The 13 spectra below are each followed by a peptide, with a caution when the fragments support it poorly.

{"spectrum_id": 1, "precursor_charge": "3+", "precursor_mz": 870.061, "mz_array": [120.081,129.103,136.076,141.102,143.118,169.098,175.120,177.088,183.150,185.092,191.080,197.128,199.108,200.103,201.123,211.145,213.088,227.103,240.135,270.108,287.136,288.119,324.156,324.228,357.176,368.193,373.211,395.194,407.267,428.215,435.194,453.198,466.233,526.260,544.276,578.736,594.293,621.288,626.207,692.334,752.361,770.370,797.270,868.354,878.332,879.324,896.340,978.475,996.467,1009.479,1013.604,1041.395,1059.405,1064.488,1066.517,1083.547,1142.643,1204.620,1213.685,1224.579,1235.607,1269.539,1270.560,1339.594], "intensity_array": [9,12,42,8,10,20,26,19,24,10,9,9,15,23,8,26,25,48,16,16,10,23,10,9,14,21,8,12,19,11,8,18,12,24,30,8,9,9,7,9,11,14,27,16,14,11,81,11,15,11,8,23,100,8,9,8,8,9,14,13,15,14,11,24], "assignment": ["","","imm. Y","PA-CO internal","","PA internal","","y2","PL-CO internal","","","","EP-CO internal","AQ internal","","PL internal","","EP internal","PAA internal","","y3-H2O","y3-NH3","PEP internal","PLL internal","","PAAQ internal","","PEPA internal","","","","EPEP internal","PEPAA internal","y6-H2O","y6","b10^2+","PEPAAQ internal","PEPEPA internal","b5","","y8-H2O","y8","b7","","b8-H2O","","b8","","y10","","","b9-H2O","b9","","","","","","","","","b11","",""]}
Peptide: EDHDENGVYPLLTEPEPEPAAQTG
Conf.: 0.90
Modifications: none; Calculated mass: 2607.1613 Da; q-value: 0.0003; Precursor neutral mass: 2607.161 Da

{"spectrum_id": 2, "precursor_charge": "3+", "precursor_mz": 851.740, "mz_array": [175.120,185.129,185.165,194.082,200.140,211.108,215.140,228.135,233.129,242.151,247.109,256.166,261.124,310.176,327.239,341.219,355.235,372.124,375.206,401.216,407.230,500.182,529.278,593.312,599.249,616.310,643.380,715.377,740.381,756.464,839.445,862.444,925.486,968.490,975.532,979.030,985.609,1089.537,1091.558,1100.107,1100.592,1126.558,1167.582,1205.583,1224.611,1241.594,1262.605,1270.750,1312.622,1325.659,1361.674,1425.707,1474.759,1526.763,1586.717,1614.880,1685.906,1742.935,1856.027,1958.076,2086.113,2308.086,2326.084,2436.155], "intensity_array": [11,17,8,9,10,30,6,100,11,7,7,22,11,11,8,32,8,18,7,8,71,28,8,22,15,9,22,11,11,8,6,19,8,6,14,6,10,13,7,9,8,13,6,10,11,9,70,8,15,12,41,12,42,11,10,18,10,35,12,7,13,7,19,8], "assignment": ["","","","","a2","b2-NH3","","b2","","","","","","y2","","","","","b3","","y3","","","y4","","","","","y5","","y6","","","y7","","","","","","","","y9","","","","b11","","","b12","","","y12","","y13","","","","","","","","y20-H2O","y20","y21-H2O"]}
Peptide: VQFANDTNHTLADGTEVFWPYK
Conf.: 0.99
Modifications: none; Calculated mass: 2552.1972 Da; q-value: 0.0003; Precursor neutral mass: 2552.198 Da

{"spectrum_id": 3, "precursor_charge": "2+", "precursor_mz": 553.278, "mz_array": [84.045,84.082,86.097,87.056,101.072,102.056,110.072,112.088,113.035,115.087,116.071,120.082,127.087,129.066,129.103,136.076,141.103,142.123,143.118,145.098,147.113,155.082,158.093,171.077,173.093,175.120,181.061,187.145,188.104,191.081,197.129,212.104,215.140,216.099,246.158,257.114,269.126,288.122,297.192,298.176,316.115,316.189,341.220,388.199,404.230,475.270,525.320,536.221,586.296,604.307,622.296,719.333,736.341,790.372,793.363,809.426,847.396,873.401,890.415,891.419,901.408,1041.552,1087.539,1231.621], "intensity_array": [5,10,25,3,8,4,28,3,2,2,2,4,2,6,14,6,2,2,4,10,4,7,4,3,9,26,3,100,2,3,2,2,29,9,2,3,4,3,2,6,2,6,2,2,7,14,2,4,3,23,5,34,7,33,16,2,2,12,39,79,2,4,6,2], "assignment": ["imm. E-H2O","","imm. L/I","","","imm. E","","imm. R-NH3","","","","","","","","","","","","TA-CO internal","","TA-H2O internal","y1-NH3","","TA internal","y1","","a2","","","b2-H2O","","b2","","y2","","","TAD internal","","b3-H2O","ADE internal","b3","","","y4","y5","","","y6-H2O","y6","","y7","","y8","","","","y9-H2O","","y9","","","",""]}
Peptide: TLTADEASAAR
Conf.: 0.99
Modifications: none; Calculated mass: 1104.5411 Da; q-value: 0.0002; Precursor neutral mass: 1104.541 Da

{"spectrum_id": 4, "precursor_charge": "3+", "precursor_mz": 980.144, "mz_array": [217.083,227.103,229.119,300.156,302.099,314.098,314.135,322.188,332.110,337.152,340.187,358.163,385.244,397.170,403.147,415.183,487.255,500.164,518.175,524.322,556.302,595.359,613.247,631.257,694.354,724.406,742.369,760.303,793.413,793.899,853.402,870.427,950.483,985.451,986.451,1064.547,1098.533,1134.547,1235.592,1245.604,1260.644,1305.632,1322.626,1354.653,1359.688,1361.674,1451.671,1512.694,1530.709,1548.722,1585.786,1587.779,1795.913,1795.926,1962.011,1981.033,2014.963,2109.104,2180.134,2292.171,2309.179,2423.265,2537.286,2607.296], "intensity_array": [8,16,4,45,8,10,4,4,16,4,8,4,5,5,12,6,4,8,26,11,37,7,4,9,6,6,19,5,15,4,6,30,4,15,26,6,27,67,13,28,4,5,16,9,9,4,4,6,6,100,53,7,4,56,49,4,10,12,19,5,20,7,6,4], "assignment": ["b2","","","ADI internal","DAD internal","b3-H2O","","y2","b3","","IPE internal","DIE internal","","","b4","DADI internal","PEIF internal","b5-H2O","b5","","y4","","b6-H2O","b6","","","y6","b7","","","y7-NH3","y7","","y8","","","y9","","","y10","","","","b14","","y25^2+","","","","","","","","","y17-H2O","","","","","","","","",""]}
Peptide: DTDADIEAGAGKPIPEIFIDQGEPHFR
Conf.: 0.99
Modifications: none; Calculated mass: 2937.4145 Da; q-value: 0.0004; Precursor neutral mass: 2937.410 Da

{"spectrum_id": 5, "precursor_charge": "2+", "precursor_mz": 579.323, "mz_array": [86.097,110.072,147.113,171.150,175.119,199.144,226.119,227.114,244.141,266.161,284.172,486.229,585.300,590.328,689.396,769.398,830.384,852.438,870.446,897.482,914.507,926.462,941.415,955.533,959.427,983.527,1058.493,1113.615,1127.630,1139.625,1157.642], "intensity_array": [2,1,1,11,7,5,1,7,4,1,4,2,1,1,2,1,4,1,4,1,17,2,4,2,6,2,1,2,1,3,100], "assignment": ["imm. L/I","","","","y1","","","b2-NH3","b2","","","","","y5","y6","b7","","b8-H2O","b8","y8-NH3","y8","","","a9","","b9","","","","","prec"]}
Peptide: SRPQVSNTLR
Conf.: 0.99
Modifications: none; Calculated mass: 1156.6313 Da; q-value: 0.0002; Precursor neutral mass: 1156.631 Da

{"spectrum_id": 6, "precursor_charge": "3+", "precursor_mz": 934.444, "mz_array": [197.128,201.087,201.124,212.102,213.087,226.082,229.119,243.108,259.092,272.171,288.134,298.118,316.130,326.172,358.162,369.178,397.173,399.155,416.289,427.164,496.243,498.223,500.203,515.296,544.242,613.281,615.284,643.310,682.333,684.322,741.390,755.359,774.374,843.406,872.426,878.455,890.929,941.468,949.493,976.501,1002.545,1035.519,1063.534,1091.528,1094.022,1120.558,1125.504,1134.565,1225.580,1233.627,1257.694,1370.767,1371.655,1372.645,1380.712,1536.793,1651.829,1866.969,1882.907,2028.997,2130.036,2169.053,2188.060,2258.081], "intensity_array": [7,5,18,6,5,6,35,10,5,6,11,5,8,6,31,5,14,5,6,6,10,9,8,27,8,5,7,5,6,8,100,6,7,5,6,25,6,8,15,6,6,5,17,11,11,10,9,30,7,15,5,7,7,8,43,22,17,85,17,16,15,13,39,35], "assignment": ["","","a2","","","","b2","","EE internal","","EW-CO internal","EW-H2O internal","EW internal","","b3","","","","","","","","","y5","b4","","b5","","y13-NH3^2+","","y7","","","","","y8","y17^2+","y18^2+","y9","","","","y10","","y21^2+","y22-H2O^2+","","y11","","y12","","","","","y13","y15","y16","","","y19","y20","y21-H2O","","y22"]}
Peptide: VEEWAGTFTEDGVFVANAHPEPSVGR
Conf.: 0.99
Modifications: none; Calculated mass: 2800.3093 Da; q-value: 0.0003; Precursor neutral mass: 2800.310 Da

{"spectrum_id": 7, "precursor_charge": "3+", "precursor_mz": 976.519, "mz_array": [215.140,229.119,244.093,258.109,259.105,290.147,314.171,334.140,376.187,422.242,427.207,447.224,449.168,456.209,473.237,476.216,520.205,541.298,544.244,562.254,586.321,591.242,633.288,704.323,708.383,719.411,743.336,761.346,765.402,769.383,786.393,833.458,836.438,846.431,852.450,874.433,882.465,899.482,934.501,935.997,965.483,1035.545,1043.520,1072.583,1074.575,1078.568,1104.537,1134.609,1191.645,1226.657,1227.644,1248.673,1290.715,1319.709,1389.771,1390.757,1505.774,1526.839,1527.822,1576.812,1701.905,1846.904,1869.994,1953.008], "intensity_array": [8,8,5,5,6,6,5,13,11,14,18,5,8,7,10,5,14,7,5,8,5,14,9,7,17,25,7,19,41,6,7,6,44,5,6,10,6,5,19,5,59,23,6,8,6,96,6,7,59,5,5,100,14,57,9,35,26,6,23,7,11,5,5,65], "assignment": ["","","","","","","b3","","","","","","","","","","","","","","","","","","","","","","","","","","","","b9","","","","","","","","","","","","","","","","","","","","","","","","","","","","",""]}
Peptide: DVVGLPAAETAGM[Oxidation]LDLSTAAVKSALQRAR
Conf.: 0.55
Runners-up: LAADLHPHAYPVDRILETAGIAEIADR (confidence 0.05)
Precursor neutral mass: 2926.535 Da

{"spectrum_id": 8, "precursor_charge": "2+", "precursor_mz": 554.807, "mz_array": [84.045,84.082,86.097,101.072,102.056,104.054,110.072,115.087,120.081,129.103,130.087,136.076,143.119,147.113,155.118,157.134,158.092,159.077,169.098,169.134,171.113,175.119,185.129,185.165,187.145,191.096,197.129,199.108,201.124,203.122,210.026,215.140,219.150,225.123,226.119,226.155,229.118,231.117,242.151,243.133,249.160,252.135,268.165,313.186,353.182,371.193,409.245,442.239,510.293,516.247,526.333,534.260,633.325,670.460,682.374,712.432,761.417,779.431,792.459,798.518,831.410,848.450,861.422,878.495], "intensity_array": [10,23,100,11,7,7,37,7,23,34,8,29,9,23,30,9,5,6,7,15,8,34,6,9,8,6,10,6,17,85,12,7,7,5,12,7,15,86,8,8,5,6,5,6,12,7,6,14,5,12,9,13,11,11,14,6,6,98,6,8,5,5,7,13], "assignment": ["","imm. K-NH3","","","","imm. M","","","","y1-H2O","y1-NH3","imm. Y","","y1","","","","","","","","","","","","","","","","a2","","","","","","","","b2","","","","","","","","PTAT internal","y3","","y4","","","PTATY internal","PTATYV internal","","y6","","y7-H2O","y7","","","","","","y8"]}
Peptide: VMVPTATYVK
Conf.: 0.99
Modifications: none; Calculated mass: 1107.5998 Da; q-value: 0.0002; Precursor neutral mass: 1107.599 Da

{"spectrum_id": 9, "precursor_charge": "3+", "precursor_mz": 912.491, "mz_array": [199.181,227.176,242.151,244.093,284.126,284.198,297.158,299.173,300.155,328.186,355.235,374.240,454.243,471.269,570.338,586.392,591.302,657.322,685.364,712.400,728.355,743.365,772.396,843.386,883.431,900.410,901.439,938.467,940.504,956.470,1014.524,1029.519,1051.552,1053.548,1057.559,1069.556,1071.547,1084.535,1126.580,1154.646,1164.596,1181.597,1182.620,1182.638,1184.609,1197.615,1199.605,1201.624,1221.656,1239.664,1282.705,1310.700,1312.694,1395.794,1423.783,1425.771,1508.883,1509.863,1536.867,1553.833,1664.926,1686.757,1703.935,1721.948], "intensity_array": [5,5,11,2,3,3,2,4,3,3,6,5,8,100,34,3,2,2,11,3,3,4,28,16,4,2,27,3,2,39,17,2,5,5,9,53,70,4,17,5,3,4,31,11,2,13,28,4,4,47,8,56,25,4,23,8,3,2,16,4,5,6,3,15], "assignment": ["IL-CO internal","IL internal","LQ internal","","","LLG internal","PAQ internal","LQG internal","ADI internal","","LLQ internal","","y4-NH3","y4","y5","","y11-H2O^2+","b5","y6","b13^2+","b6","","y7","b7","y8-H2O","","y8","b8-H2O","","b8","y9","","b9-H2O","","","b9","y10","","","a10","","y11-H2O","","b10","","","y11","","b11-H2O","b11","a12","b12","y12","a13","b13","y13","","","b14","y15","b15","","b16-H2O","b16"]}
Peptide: ELREEADILLGALLQGLESDVPAQR
Conf.: 0.99
Modifications: none; Calculated mass: 2734.4501 Da; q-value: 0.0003; Precursor neutral mass: 2734.451 Da

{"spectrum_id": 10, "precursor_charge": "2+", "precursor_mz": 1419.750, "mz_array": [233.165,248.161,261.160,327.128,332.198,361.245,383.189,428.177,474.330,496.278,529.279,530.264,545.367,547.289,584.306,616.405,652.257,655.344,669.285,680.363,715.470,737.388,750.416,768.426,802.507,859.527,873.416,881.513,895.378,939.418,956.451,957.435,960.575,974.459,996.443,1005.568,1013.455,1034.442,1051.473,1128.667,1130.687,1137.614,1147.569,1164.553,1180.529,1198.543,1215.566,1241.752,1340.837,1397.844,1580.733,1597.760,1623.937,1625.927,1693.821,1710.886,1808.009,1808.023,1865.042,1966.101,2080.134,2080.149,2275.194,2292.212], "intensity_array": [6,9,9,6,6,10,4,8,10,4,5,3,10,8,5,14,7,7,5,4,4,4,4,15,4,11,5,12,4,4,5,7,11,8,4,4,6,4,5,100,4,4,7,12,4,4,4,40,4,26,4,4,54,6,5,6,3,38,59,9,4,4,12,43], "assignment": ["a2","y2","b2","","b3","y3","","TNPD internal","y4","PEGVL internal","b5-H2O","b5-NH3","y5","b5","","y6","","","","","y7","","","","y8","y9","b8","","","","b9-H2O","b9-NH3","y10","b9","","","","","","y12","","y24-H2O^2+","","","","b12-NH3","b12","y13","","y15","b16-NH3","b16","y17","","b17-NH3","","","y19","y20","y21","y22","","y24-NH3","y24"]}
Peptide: FIATNPDNTGPSPEGVLPATGSVAALITK
Conf.: 0.99
Modifications: none; Calculated mass: 2837.4811 Da; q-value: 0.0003; Precursor neutral mass: 2837.485 Da

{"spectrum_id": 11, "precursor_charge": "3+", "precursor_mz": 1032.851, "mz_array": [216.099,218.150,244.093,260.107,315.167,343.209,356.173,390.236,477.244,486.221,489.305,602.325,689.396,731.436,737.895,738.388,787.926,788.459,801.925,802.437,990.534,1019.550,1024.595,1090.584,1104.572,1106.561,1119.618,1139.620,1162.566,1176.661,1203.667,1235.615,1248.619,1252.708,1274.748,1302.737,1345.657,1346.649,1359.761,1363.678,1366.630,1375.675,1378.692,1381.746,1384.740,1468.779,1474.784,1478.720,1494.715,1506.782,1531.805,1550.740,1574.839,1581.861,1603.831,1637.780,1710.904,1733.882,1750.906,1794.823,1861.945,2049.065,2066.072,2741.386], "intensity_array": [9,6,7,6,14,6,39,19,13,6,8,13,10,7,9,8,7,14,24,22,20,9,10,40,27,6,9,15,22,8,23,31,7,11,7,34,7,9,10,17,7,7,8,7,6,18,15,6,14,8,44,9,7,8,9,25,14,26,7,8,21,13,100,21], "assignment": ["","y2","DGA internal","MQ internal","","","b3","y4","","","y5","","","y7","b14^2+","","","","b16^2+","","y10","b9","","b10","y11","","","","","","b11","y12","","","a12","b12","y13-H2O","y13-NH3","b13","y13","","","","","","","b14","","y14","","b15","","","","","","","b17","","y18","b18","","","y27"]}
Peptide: FAHPERPALAIVGDGAMQMNGMAELVTAAK
Conf.: 0.99
Modifications: none; Calculated mass: 3095.5355 Da; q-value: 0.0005; Precursor neutral mass: 3095.531 Da

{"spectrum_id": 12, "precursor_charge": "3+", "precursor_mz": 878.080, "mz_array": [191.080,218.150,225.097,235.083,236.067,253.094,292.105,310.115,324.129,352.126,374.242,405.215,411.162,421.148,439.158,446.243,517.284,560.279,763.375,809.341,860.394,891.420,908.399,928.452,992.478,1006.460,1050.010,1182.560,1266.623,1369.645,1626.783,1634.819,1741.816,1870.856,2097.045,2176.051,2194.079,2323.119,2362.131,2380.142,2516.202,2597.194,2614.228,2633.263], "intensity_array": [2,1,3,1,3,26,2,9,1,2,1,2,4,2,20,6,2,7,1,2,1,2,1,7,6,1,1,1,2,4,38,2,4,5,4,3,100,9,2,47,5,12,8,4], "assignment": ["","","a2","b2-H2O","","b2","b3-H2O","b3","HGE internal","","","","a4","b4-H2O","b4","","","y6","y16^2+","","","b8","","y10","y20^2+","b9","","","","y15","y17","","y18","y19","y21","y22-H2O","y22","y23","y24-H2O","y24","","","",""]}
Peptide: DHGEPLLEDTRPGSAEPAAEPSGGSR
Conf.: 0.90
Modifications: none; Calculated mass: 2631.2161 Da; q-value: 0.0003; Precursor neutral mass: 2631.218 Da

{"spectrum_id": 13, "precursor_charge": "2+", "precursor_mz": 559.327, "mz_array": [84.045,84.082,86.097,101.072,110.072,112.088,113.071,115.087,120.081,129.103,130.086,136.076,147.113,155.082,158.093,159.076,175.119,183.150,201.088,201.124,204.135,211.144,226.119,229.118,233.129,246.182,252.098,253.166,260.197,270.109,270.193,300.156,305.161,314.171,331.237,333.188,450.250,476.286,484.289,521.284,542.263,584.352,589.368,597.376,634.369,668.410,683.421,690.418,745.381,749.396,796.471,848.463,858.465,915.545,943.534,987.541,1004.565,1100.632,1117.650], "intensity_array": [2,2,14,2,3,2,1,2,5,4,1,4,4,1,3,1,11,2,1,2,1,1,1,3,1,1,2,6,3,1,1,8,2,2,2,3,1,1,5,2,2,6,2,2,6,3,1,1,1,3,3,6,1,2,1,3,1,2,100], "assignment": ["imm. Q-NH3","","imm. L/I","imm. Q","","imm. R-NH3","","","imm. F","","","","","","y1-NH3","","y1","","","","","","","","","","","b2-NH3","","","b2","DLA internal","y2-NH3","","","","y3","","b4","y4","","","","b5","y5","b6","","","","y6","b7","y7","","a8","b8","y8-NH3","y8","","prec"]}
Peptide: LRVDLAQFR
Conf.: 0.99
Modifications: none; Calculated mass: 1116.6404 Da; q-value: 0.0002; Precursor neutral mass: 1116.639 Da

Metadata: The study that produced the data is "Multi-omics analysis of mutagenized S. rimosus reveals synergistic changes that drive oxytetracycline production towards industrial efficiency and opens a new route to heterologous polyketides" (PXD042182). The sample under study is from Streptomyces rimosus subsp. rimosus. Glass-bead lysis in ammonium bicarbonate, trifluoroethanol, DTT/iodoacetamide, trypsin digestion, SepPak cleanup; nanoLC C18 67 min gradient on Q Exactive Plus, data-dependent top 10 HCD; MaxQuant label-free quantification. For digestion, trypsin was used. The software merged each recognised isotope cluster into one peak at charge 1.